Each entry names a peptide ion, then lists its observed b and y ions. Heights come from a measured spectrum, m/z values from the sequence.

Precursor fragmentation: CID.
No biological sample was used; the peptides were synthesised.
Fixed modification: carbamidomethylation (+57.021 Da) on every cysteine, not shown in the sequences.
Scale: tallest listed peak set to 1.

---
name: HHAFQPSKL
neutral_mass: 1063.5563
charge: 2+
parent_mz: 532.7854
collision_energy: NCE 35
m_z: [464.256, 621.289, 790.446, 444.282, 275.125, 467.238, 493.231, 805.374, 403.191, 927.505, 719.409, 260.197, 311.148, 346.162, 347.229, 247.119, 360.208, 395.727, 718.342]
abundance: [1.00, 0.63, 0.55, 0.44, 0.42, 0.24, 0.24, 0.24, 0.13, 0.11, 0.10, 0.06, 0.05, 0.05, 0.05, 0.03, 0.03, 0.03, 0.03]
ion: ["y8^2", "b5", "y7", "y4", "b2", "b8^2", "b4", "b7", "b7^2", "y8", "y6", "y2", "b5^2", "b3", "y3", "b4^2", "y6^2", "y7^2", "b6"]

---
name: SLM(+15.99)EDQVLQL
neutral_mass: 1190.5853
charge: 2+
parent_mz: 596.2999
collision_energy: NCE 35
m_z: [819.355, 932.439, 472.313, 720.287, 1060.498, 260.160, 373.245, 477.201, 715.398]
abundance: [1.00, 0.78, 0.67, 0.67, 0.44, 0.33, 0.33, 0.22, 0.11]
ion: ["b7", "b8", "y4", "b6", "b9", "y2", "y3", "b4", "y6"]

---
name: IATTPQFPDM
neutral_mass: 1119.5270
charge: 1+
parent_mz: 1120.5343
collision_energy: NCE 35
m_z: [734.318, 759.404, 835.365, 509.206, 971.483, 936.413, 362.138, 612.335, 856.456]
abundance: [1.00, 0.21, 0.16, 0.14, 0.09, 0.05, 0.03, 0.03, 0.01]
ion: ["y6", "b7", "y7", "y4", "b9", "y8", "y3", "b6", "b8"]

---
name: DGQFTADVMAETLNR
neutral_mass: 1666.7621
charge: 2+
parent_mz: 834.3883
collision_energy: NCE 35
m_z: [703.373, 503.294, 1048.509, 1119.546, 632.336, 1220.594, 965.403, 1165.483, 1036.440, 933.482, 1367.662, 402.246, 620.267, 735.294, 448.183, 1266.531, 289.162, 549.230, 776.875, 301.114, 684.335, 1379.615, 1493.658, 748.364]
abundance: [1.00, 0.82, 0.79, 0.62, 0.58, 0.56, 0.46, 0.45, 0.38, 0.35, 0.25, 0.17, 0.16, 0.16, 0.14, 0.14, 0.13, 0.13, 0.08, 0.07, 0.07, 0.07, 0.07, 0.06]
ion: ["y6", "y4", "y9", "y10", "y5", "y11", "b9", "b11", "b10", "y8", "y12", "y3", "b6", "b7", "b4", "b12", "y2", "b5", "y14^2", "b3", "y12^2", "b13", "b14", "y13^2"]

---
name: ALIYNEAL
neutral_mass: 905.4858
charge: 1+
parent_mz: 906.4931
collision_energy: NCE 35
m_z: [775.398, 704.361, 609.288, 722.372, 461.276, 575.319, 446.225, 298.213]
abundance: [1.00, 0.79, 0.37, 0.18, 0.12, 0.10, 0.07, 0.03]
ion: ["b7", "b6", "y5", "y6", "b4", "b5", "y4", "b3"]

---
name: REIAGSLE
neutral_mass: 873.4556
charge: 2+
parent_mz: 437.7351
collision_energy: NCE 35
m_z: [727.410, 148.060, 614.326, 364.208, 261.145, 405.198, 399.235, 470.272, 476.235, 527.294, 348.177, 307.666, 286.151]
abundance: [1.00, 0.31, 0.23, 0.22, 0.18, 0.15, 0.11, 0.11, 0.08, 0.08, 0.06, 0.03, 0.01]
ion: ["b7", "y1", "b6", "b7^2", "y2", "y4", "b3", "b4", "y5", "b5", "y3", "b6^2", "b2"]

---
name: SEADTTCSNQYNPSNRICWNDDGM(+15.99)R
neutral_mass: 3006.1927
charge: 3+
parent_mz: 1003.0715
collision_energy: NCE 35
m_z: [818.851, 875.873, 1201.987, 957.404, 1121.971, 1303.034, 1371.512, 1078.455, 1360.548, 1257.469, 969.916, 1396.066, 909.352, 913.374, 1069.383, 726.809, 1094.406, 1142.971, 379.176, 494.203, 669.788, 723.273, 770.325, 1021.434, 1049.931, 966.347, 403.146, 504.194, 605.241, 609.230, 852.304, 1199.992, 765.272, 1182.467, 1315.019, 1343.530, 535.195]
abundance: [1.00, 0.46, 0.31, 0.25, 0.25, 0.16, 0.15, 0.14, 0.14, 0.12, 0.10, 0.10, 0.09, 0.08, 0.08, 0.07, 0.06, 0.06, 0.05, 0.05, 0.05, 0.05, 0.05, 0.05, 0.05, 0.04, 0.03, 0.03, 0.03, 0.03, 0.03, 0.03, 0.02, 0.02, 0.02, 0.02, 0.01]
ion: ["y13^2", "y14^2", "y19^2", "y15^2", "y18^2", "y21^2", "b12", "y17^2", "y22^2", "b11", "b17^2", "y23^2", "y7", "b16^2", "y8", "y11^2", "b10", "b19^2", "y3", "y4", "y10^2", "y6", "y12^2", "y16^2", "b18^2", "b9", "b4", "b5", "b6", "y5", "b8", "b20^2", "b7", "y9", "b22^2", "b23^2", "y8^2"]

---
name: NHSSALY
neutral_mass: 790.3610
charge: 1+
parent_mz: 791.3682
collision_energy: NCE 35
m_z: [610.294, 497.210, 252.109, 677.325, 339.141, 426.173, 295.165, 366.202, 540.266]
abundance: [1.00, 0.28, 0.07, 0.07, 0.05, 0.04, 0.03, 0.03, 0.02]
ion: ["b6", "b5", "b2", "y6", "b3", "b4", "y2", "y3", "y5"]

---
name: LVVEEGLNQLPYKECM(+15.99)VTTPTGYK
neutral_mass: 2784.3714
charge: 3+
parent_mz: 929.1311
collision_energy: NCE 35
m_z: [845.894, 1108.540, 1287.117, 902.436, 1173.528, 1237.583, 1023.487, 1095.604, 1238.609, 767.393, 966.466, 565.298, 1080.029, 982.520, 666.346, 866.462, 715.836, 1010.000, 1060.524, 740.419, 1111.048, 797.368, 1013.497, 1302.570, 441.271, 570.313, 587.268, 806.933, 854.462, 886.948, 960.466, 1320.140, 1355.721, 627.335, 1336.651]
abundance: [1.00, 0.37, 0.37, 0.26, 0.26, 0.26, 0.24, 0.21, 0.13, 0.10, 0.09, 0.08, 0.08, 0.07, 0.06, 0.06, 0.05, 0.05, 0.05, 0.04, 0.04, 0.03, 0.03, 0.03, 0.02, 0.02, 0.02, 0.02, 0.02, 0.02, 0.02, 0.02, 0.02, 0.01, 0.01]
ion: ["y14^2", "y19^2", "y22^2", "y15^2", "y10", "y21^2", "y17^2", "b10", "b22^2", "y7", "y16^2", "y5", "y18^2", "b9", "y6", "y8", "y12^2", "b17^2", "b18^2", "b7", "b19^2", "y13^2", "y9", "y11", "b4", "b5", "y10^2", "b14^2", "b8", "b15^2", "b16^2", "b23^2", "b12", "b6", "y23^2"]

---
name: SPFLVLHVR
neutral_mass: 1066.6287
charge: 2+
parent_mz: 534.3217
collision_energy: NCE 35
m_z: [623.399, 524.330, 442.279, 411.246, 736.483, 445.245, 490.806, 332.160, 883.551, 544.313, 657.397, 274.187, 893.524, 794.456, 175.119, 185.092, 312.203, 368.745, 262.669]
abundance: [1.00, 0.82, 0.64, 0.50, 0.45, 0.36, 0.33, 0.30, 0.27, 0.18, 0.16, 0.15, 0.13, 0.11, 0.06, 0.06, 0.05, 0.03, 0.02]
ion: ["y5", "y4", "y7^2", "y3", "y6", "b4", "y8^2", "b3", "y7", "b5", "b6", "y2", "b8", "b7", "y1", "b2", "y5^2", "y6^2", "y4^2"]

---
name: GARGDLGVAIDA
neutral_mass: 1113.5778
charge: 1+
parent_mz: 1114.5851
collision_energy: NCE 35
m_z: [1025.537, 457.215, 797.426, 910.510, 726.389, 986.527, 570.299]
abundance: [1.00, 0.10, 0.04, 0.04, 0.02, 0.02, 0.01]
ion: ["b11", "b5", "b9", "b10", "b8", "y10", "b6"]

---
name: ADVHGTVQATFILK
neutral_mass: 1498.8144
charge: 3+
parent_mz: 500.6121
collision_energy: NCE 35
m_z: [692.434, 404.701, 621.397, 680.336, 410.750, 440.220, 820.493, 520.349, 340.672, 373.281, 490.743, 581.268, 657.382, 346.721, 460.284, 311.202, 677.362, 808.395, 260.197, 423.199, 187.071, 480.220, 564.278, 879.432, 539.319, 147.113, 291.138, 607.848, 714.896, 240.614]
abundance: [1.00, 0.78, 0.52, 0.42, 0.41, 0.29, 0.25, 0.18, 0.15, 0.13, 0.10, 0.09, 0.09, 0.08, 0.08, 0.07, 0.07, 0.07, 0.06, 0.06, 0.04, 0.04, 0.04, 0.04, 0.03, 0.02, 0.02, 0.02, 0.02, 0.01]
ion: ["y6", "b8^2", "y5", "b7", "y7^2", "b9^2", "y7", "y4", "b7^2", "y3", "b10^2", "b6", "y12^2", "y6^2", "y8^2", "y5^2", "b13^2", "b8", "y2", "b4", "b2", "b5", "b11^2", "b9", "y10^2", "y1", "b6^2", "y11^2", "y13^2", "b5^2"]

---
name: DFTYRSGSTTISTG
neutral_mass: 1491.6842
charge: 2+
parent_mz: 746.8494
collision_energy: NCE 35
m_z: [1229.580, 1230.596, 615.293, 658.810, 683.315, 709.333, 1116.496, 1015.448, 264.119, 689.336, 914.400, 1316.612, 810.384, 579.298, 770.347, 827.368, 478.251, 558.751, 966.485, 723.352, 377.203, 666.330, 1129.548, 263.103, 364.150, 527.214, 414.188, 483.746, 565.278]
abundance: [1.00, 0.56, 0.42, 0.37, 0.25, 0.22, 0.22, 0.18, 0.16, 0.16, 0.13, 0.13, 0.11, 0.10, 0.09, 0.09, 0.08, 0.08, 0.08, 0.06, 0.05, 0.05, 0.05, 0.04, 0.04, 0.03, 0.01, 0.01, 0.01]
ion: ["b11", "y12", "b11^2", "b12^2", "b5", "b13^2", "b10", "b9", "y3", "y13^2", "b8", "b12", "y9", "y6", "b6", "b7", "y5", "b10^2", "y10", "y8", "y4", "y7", "y11", "b2", "b3", "b4", "b7^2", "y10^2", "y11^2"]